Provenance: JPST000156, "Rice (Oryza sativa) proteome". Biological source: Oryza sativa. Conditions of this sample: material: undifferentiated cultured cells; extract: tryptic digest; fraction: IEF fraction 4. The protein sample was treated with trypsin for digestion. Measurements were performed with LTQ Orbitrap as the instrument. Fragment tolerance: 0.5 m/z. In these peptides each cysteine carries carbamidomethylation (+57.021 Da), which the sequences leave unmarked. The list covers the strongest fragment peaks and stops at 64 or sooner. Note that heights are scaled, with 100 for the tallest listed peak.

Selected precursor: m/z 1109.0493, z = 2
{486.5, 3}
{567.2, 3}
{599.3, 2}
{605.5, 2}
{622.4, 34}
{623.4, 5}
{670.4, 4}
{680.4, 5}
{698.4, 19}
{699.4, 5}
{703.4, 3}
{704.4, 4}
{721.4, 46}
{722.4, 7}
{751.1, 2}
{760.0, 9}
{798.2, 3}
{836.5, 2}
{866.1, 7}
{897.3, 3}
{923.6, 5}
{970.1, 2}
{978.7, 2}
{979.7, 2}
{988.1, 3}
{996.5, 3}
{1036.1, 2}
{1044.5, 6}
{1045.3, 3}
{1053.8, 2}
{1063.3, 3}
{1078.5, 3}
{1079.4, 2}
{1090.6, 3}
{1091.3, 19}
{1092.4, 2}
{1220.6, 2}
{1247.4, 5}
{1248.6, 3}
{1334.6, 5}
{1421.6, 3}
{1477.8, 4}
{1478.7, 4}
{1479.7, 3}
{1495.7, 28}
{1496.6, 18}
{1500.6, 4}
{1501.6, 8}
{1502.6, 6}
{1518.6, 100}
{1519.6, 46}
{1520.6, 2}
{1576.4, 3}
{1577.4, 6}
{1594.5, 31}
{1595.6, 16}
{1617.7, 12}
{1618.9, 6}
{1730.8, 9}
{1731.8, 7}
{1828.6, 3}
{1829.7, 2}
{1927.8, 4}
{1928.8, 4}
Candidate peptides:
1. KLEDIVPSSHNCDVPHVNR picked at isotope +1 (confidence 90%)
Mods: only the fixed ones
Chemical formula: C93H150N30O31S
Intensity explained: 87%
Bond coverage: 14 of 18
Order not fixed by the main ion series: H10-N11, P15-V17, N18-R19
Identified fragments:
y13	1518.6
y13 M+1	1519.6
y6	721.4
y5	622.4
b14	1594.5
b13	1495.7
b6	698.4
b13 M+1	1496.6
b14 M+1	1595.6
y14	1617.7
y15	1730.8
y13²⁺	760.0
y13-NH3	1501.6
y6 M+1	722.4
y15²⁺	866.1
y15 M+1	1731.8
y14 M+1	1618.9
y18²⁺	1044.5
y13-NH3 M+1	1502.6
b6 M+1	699.4
y5 M+1	623.4
b6-H2O	680.4
y10	1247.4
y11	1334.6
y16²⁺	923.6
a6	670.4
b13-NH3	1478.7
b17 M+1	1928.8
b17	1927.8
y6-NH3	704.4
b13-H2O	1477.8
y13-H2O	1500.6
a10	1078.5
b13-NH3 M+1	1479.7
y17²⁺	988.1
y10 M+1	1248.6
y6-H2O	703.4
y12	1421.6
y8	996.5
b11	1220.6
y7	836.5
b5	599.3